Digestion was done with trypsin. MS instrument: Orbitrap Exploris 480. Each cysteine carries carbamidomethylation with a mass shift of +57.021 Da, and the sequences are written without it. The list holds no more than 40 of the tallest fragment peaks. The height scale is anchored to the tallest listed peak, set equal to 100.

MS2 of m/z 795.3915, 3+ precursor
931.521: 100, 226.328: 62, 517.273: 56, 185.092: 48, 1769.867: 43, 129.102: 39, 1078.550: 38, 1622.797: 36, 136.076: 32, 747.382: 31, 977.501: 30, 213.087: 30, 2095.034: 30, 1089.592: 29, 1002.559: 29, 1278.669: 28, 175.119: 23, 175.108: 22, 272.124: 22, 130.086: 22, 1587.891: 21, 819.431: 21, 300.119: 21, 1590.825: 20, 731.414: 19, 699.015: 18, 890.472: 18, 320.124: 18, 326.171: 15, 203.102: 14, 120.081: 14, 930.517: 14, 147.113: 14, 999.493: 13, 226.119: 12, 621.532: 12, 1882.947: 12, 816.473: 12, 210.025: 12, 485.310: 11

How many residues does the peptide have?
23 residues in total.

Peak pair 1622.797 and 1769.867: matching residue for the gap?
With a residue mass of 147.068, phenylalanine (F) matches the gap of 147.070.

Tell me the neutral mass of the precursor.
From (m/z − 1.00728) × 3 we get 2383.153 Da.

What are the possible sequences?
  TTSPDLFESQSLTSASSKPSSAR - 0.99

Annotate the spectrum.
imm(F) 120.081
a2 175.108
y1 175.119
b2-H2O 185.092
b2 203.102
internal PD 213.087
b3-H2O 272.124
internal SPD 300.119
internal PDL 326.171
y5 517.273
y20+++ 699.015
y15++ 747.382
y8 819.431
y9 890.472
y10 977.501
y19++ 999.493
y11 1078.550
y13 1278.669
y16 1622.797
y17 1769.867
y18 1882.947
y20 2095.034